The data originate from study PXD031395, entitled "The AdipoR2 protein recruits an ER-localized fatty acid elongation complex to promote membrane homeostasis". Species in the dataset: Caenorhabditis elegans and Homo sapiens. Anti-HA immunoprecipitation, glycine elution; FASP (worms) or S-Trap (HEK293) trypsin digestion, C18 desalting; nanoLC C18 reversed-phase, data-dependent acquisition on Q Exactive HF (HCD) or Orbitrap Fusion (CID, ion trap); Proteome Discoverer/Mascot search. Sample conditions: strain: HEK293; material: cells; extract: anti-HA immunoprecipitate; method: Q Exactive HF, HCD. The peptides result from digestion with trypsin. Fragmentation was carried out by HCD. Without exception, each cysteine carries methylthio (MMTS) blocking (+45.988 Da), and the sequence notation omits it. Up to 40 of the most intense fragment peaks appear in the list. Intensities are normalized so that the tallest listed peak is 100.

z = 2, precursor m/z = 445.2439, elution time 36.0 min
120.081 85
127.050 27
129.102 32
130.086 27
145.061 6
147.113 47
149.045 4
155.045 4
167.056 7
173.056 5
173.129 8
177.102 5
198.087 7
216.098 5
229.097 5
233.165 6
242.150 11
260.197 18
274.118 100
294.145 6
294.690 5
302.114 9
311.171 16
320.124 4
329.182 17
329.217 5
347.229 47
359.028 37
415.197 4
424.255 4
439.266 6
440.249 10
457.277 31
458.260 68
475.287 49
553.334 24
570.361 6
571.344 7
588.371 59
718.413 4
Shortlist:
* DWLSQLK (confidence 80%)
* DWLQSLK (confidence 10%)
Measured neutral mass: 888.473 Da
What each peak is, taking the likeliest candidate:
y1-H2O 129.10
y1-NH3 130.09
y1 147.11
internal SQ-H2O 198.09
internal SQ 216.10
internal QL 242.15
y2 260.20
a2 274.12
y5++ 294.69
b2 302.11
internal LSQ-H2O 311.17
internal LSQ 329.18
b3 415.20
y4-H2O 457.28
y4-NH3 458.26
y4 475.29
y5-H2O 570.36
y5-NH3 571.34
y5 588.37